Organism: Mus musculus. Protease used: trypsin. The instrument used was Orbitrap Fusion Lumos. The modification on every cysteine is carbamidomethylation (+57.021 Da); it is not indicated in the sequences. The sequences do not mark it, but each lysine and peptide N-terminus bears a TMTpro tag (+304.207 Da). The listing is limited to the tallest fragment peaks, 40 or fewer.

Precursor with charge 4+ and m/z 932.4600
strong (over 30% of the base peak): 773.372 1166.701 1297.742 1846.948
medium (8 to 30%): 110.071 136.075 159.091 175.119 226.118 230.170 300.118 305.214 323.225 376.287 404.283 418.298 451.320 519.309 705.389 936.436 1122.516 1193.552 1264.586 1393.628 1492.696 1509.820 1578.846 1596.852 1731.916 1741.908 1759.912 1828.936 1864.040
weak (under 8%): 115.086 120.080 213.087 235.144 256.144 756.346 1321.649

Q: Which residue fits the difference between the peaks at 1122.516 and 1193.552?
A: Difference 71.036, in line with alanine (A) (residue mass 71.037).

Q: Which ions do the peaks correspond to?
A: 175.119 = y1, 773.372 = y5, 936.436 = y6, 1122.516 = y7, 1193.552 = y8, 1264.586 = y9, 1393.628 = y10, 1492.696 = y11, 1166.701 = b6, 1297.742 = b7, 1509.820 = b9, 1596.852 = b10, 1759.912 = b11, 1846.948 = b12, 756.346 = y5-NH3, 1578.846 = b10-H2O, 1741.908 = b11-H2O, 1828.936 = b12-H2O, 1731.916 = a11, 213.087 = int. PD, 226.118 = int. PQ, 300.118 = int. PDS, 136.075 = immonium Y, 159.091 = immonium W, 305.214 = tag ion

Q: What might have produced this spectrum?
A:
1) KDVSGAMPDSYSPQYVEAAWYPWWER - 0.99

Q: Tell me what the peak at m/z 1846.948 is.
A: At m/z 1846.948 the ion is b12, which denotes the first 12 residues (KDVSGAMPDSYS), charge 1+.

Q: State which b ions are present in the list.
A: b6, b7, b9, b10, b11 and b12.

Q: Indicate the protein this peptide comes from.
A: Valine--tRNA ligase (Vars1, Q9Z1Q9), residues 289 to 314.